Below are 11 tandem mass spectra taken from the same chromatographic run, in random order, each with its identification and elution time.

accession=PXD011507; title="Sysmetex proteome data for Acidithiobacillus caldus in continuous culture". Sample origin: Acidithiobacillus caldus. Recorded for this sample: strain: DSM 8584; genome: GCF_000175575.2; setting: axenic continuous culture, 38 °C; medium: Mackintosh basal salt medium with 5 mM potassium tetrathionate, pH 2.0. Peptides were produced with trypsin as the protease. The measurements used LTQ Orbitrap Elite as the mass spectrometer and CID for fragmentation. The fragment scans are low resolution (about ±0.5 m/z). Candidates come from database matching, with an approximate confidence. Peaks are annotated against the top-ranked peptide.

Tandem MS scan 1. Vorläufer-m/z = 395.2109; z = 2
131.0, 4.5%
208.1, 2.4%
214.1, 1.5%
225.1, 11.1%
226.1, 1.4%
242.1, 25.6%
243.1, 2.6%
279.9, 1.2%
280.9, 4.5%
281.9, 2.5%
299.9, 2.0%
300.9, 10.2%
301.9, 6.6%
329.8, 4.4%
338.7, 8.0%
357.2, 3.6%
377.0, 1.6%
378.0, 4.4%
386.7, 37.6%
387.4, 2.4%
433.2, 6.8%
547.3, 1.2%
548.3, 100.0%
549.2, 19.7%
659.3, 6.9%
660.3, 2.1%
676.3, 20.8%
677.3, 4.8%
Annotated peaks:
208.1: y4-H2O++
214.1: a2
225.1: b2-NH3
242.1: b2
338.7: y6++
357.2: b3
386.7: prec-H2O++
433.2: y4
548.3: y5
549.2: y5 M+1
659.3: y6-NH3
660.3: y6-NH3 M+1
676.3: y6
677.3: y6 M+1
Best hit: IQDTNAK
Confidence in the match: 0.98
tR = 2.1 min

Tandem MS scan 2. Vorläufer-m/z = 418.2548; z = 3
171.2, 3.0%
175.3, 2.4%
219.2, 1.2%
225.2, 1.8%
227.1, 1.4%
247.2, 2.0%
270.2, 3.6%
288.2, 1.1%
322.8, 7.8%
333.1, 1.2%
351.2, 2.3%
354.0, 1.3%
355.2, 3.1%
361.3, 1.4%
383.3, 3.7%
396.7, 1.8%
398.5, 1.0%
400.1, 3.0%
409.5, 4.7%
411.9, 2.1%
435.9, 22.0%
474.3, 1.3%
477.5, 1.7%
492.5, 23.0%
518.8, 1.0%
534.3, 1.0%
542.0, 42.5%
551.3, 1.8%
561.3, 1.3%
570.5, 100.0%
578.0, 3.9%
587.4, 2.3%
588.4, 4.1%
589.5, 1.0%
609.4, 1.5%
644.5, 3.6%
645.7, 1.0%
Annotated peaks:
171.2: b2
270.2: b3
383.3: b4
435.9: y7++
492.5: y8++
542.0: y9++
570.5: y10++
644.5: y5
645.7: y5 M+1
Best hit: IGVLPEPMRLK
Confidence in the match: 0.99
tR = 49.3 min

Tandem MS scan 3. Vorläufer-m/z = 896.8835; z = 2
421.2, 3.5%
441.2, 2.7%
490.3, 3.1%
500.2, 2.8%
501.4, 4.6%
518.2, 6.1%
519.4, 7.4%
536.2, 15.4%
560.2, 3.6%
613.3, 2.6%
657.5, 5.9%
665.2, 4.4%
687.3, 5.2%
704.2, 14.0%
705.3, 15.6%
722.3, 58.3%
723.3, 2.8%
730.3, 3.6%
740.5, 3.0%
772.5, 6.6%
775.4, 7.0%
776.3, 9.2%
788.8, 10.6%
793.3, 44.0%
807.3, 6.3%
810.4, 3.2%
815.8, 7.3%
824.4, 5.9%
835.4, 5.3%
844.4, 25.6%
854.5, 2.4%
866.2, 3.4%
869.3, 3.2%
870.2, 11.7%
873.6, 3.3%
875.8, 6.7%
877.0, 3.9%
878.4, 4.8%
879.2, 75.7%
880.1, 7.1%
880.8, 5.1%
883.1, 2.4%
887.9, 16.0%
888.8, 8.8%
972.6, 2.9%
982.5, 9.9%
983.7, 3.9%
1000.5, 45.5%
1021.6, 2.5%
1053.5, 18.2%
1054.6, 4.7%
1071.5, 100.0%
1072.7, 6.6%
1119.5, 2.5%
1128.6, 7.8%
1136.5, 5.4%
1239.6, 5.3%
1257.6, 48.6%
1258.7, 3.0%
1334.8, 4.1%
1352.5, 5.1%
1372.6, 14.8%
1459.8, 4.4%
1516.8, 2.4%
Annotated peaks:
421.2: y5
441.2: b5
500.2: a6
518.2: y6-H2O
536.2: y6
665.2: y7
704.2: y8-H2O
705.3: y8-NH3
722.3: y8
723.3: y8 M+1
772.5: b8
775.4: y9-H2O
776.3: y9-NH3
793.3: y9
869.3: b9-H2O
887.9: prec-H2O++
982.5: b10-H2O
983.7: b10-H2O M+1
1000.5: b10
1053.5: b11-H2O
1071.5: b11
1072.7: b11 M+1
1119.5: y12-NH3
1128.6: b12
1136.5: y12
1239.6: b13-H2O
1257.6: b13
1258.7: b13 M+1
1352.5: y14
1372.6: b14
1459.8: b15
1516.8: b16
Best hit: VVGGQSEDDLAGEDSGNGS
Confidence in the match: 0.99
tR = 32.1 min

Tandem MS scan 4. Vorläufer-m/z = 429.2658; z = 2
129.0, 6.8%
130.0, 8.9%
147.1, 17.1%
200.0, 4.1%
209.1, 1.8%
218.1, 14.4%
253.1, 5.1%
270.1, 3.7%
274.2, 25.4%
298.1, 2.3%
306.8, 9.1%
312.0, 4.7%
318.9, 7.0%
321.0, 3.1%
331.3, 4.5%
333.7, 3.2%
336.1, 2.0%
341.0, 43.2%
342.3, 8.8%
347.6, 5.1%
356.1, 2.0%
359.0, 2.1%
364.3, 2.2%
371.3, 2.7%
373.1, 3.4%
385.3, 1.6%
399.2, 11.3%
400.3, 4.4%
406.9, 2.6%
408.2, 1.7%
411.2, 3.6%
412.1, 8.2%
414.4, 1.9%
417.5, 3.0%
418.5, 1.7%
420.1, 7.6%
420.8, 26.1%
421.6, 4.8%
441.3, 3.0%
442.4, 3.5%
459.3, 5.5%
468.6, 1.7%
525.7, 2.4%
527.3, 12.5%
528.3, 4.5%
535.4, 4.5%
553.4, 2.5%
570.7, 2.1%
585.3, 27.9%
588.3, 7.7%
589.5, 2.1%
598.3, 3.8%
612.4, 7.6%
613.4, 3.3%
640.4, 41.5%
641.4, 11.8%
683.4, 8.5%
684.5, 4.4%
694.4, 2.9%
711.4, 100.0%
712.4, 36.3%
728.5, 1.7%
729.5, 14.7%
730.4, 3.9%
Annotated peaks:
147.1: y1
218.1: y2
253.1: b2-NH3
270.1: b2
331.3: y3
399.2: b3
400.3: b3 M+1
441.3: y4-H2O
459.3: y4
527.3: b4
528.3: b4 M+1
588.3: y5
589.5: y5 M+1
612.4: a5
640.4: b5
641.4: b5 M+1
683.4: a6
694.4: b6-NH3
711.4: b6
712.4: b6 M+1
Best hit: LREQLAK
Confidence in the match: 0.99
tR = 24.3 min

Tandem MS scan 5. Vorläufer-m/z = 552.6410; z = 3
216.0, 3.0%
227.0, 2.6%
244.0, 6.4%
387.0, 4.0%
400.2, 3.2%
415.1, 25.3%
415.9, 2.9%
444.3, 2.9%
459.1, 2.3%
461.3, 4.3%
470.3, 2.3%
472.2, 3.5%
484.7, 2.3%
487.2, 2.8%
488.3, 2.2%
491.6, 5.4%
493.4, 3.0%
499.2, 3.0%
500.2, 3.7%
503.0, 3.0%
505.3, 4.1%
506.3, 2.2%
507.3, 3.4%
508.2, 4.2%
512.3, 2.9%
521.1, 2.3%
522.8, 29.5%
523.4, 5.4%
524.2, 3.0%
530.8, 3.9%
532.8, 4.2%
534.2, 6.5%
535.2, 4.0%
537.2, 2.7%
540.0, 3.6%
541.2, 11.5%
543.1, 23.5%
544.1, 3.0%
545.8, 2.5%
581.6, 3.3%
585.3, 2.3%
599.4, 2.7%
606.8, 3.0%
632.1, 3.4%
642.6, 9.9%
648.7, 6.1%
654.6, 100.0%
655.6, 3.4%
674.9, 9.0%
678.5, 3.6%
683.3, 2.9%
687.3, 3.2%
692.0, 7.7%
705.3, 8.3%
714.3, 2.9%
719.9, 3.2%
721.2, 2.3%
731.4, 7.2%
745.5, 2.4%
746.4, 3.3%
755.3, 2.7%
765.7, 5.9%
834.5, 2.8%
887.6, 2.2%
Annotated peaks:
444.3: y4
541.2: y5
654.6: b12-H2O++
674.9: y12++
678.5: y6
Best hit: GHIHSDAFLHPILAK
Confidence in the match: 0.99
tR = 56.0 min

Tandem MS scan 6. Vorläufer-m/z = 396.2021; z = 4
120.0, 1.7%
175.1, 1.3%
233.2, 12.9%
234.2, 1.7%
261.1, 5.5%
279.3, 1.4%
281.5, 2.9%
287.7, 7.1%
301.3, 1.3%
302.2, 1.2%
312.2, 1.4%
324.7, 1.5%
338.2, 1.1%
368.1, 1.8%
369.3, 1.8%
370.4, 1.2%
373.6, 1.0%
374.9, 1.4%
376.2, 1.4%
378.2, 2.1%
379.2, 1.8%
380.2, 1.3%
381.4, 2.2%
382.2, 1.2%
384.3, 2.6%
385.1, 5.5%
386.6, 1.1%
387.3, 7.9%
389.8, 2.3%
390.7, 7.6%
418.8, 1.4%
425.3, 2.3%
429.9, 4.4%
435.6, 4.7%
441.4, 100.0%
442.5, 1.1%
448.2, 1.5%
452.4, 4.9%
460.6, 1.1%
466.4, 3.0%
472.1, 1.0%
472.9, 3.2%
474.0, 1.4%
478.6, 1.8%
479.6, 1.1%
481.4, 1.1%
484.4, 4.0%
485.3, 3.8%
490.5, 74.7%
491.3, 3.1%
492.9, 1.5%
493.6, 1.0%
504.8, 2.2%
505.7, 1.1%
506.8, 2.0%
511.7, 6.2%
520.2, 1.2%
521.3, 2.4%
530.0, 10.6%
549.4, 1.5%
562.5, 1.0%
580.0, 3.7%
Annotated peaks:
233.2: a2
261.1: b2
441.4: y11+++
490.5: y12+++
504.8: b8++
580.0: y10++
Best hit: LFYHGQFDSSRPK
Confidence in the match: 0.95
tR = 39.2 min

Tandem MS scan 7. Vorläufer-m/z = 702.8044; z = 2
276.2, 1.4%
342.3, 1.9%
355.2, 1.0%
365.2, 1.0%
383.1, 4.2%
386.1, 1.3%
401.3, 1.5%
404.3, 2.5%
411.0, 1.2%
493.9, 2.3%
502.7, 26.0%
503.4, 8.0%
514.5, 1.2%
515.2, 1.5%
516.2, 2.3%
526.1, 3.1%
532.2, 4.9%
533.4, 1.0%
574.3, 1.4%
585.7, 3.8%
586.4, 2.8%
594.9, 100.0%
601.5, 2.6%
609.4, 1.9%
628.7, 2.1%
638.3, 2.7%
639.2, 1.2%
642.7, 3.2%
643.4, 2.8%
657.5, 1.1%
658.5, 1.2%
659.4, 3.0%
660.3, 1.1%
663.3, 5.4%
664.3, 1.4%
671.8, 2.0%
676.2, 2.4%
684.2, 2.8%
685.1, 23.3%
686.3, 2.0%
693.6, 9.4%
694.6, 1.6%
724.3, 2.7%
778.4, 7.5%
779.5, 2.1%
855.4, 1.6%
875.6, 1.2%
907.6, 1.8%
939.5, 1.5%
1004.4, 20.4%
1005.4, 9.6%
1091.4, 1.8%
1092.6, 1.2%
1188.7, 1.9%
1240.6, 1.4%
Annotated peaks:
383.1: b4-H2O
404.3: y3
493.9: y8-H2O++
502.7: y8++
532.2: y4
533.4: y4 M+1
585.7: y10-H2O++
594.9: y10++
638.3: y11++
663.3: y5
664.3: y5 M+1
693.6: prec-H2O++
724.3: b7-H2O
778.4: y6
779.5: y6 M+1
1004.4: y8
1005.4: y8 M+1
Best hit: ESPSPEDMQQEK
Confidence in the match: 0.99
tR = 27.4 min

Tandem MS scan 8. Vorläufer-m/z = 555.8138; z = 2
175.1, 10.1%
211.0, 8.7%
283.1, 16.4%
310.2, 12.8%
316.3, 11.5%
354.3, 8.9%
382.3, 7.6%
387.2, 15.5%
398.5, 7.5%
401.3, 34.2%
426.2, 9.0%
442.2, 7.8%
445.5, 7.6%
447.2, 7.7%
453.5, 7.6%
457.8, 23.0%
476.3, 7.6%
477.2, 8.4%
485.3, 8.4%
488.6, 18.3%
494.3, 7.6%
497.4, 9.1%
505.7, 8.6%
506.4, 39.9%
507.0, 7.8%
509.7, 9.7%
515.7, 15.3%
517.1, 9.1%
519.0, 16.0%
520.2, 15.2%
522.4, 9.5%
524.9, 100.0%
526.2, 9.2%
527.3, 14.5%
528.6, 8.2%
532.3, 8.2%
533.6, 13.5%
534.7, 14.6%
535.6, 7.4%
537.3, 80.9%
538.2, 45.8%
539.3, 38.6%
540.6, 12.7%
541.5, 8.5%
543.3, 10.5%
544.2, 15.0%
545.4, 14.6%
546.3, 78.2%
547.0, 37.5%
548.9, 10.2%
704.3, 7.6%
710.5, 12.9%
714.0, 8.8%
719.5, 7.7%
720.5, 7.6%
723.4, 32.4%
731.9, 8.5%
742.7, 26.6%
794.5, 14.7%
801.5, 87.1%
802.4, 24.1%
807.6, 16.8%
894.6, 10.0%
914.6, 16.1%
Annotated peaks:
175.1: y1
310.2: b3
401.3: y7++
457.8: y8++
506.4: y9++
547.0: prec-H2O++
704.3: y6
801.5: y7
802.4: y7 M+1
807.6: b8
914.6: y8
Best hit: VPLPALSEER
Confidence in the match: 0.99
tR = 43.5 min

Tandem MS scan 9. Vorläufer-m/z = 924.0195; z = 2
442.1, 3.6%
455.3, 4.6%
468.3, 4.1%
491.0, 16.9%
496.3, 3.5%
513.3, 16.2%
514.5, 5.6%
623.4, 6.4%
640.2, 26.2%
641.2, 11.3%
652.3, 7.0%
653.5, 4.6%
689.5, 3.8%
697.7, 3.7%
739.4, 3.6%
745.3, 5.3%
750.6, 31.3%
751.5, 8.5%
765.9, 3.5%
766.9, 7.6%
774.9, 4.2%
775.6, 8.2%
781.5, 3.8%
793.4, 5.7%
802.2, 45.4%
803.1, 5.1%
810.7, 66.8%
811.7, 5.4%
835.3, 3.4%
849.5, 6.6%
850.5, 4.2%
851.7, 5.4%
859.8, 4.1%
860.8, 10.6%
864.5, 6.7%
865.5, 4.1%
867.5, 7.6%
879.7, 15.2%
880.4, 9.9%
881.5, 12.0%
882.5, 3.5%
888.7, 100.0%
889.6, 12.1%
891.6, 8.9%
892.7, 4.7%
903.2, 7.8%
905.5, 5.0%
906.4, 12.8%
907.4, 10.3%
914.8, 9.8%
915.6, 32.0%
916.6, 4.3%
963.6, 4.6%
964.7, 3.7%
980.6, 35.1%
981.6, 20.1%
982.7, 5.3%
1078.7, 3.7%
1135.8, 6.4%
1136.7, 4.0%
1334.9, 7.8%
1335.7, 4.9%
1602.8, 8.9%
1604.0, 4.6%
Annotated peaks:
491.0: y9++
496.3: y5-NH3
513.3: y5
514.5: y5 M+1
652.3: y6-NH3
750.6: y7-H2O
810.7: y16++
849.5: b10-H2O
864.5: y8-NH3
865.5: y8-NH3 M+1
867.5: b10
879.7: b18++
881.5: y8
882.5: y8 M+1
914.8: prec-H2O++
963.6: y9-NH3
980.6: y9
981.6: y9 M+1
1078.7: y10-NH3
1334.9: b14
1335.7: b14 M+1
1602.8: y16-NH3
1604.0: y16-NH3 M+1
Best hit: GAVPGANQGDVIVRPAVRA
Confidence in the match: 0.99
tR = 41.6 min

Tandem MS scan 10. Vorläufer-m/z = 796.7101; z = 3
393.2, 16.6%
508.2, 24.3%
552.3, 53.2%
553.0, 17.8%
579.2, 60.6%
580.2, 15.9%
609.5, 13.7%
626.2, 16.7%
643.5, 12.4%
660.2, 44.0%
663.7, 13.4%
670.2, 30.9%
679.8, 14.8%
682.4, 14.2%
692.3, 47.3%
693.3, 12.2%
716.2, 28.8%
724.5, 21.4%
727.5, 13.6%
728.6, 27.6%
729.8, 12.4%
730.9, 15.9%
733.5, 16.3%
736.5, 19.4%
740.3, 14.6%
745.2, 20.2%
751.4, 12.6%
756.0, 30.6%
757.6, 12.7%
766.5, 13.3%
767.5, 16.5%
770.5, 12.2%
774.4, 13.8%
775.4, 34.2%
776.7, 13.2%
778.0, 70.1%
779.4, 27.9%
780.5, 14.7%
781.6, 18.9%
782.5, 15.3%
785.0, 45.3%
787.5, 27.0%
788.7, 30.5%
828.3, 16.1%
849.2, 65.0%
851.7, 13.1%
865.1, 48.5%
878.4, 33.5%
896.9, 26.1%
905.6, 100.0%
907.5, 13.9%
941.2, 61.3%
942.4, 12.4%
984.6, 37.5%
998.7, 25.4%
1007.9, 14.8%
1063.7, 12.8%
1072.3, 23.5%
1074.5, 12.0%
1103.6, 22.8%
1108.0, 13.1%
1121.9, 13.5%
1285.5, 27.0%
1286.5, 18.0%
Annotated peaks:
393.2: y3
508.2: y4
552.3: y9++
579.2: y5
580.2: y5 M+1
643.5: b11++
660.2: b5
692.3: y6
693.3: y6 M+1
724.5: y12++
756.0: b13++
828.3: b7
849.2: b14++
865.1: y15++
878.4: y7
905.6: b15++
941.2: b16++
998.7: b17++
1103.6: y9
1285.5: b11
1286.5: b11 M+1
Best hit: DMHYIPALNDDPQWIADFAR
Confidence in the match: 0.99
tR = 73.1 min

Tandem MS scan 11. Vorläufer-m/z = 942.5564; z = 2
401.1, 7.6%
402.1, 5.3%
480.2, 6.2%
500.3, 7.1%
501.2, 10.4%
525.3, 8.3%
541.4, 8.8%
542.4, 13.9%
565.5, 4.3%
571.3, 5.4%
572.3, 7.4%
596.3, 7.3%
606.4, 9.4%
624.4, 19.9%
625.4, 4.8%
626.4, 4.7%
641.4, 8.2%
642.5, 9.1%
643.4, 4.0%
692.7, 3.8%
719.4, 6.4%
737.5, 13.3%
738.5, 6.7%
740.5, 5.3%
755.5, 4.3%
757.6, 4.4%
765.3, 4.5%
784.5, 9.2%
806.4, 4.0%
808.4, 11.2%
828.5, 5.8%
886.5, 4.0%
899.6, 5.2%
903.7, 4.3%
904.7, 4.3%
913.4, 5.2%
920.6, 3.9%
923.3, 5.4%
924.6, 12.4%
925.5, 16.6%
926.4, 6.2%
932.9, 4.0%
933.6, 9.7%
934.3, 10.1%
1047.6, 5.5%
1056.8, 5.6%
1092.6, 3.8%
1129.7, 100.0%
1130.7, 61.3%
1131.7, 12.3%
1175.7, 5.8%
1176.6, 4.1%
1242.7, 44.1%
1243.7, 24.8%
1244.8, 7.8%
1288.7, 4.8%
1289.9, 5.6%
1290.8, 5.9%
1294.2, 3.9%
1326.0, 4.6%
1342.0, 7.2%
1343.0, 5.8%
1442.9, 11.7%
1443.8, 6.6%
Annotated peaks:
525.3: b6-H2O
565.5: y10++
624.4: b7-H2O or y6-NH3
641.4: y6
642.5: b7
643.4: b7 M+1
737.5: b8-H2O
740.5: y7
755.5: b8
757.6: y14++
808.4: y15++
886.5: y8-NH3
903.7: y8
933.6: prec-H2O++
1129.7: y10
1130.7: y10 M+1
1242.7: y11
1342.0: y12
1343.0: y12 M+1
1442.9: y13
1443.8: y13 M+1
Best hit: VGITATVIPEYVGLARPK
Confidence in the match: 0.99
tR = 60.0 min